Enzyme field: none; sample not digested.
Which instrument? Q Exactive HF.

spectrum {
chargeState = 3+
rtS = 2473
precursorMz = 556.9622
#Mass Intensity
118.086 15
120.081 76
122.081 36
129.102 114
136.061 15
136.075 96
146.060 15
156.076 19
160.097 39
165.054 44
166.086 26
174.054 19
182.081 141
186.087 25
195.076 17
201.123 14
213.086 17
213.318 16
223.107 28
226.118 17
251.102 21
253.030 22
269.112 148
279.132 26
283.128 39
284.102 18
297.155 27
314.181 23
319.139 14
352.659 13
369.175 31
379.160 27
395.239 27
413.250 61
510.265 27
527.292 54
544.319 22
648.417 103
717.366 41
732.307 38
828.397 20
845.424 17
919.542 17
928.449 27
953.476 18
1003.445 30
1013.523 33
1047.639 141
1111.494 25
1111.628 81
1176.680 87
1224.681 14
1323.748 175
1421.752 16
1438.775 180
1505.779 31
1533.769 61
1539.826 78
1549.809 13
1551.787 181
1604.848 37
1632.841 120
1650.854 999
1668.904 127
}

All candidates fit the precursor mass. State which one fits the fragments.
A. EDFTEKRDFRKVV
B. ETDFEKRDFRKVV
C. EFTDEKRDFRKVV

Candidate B: ETDFEKRDFRKVV. b and y ions with a match: 7 for A, 9 for B and 7 for C.

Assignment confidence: 99%
Fragment matches: y1 at 118.086 | immonium F at 120.081 | b2-H2O at 213.086 | y5 at 648.417 | y7 at 919.542 | b8-H2O at 1003.445 | y8 at 1047.639 | y9 at 1176.680 | y10 at 1323.748 | y11-NH3 at 1421.752 | y11 at 1438.775 | b12-H2O at 1533.769 | y12 at 1539.826 | b12 at 1551.787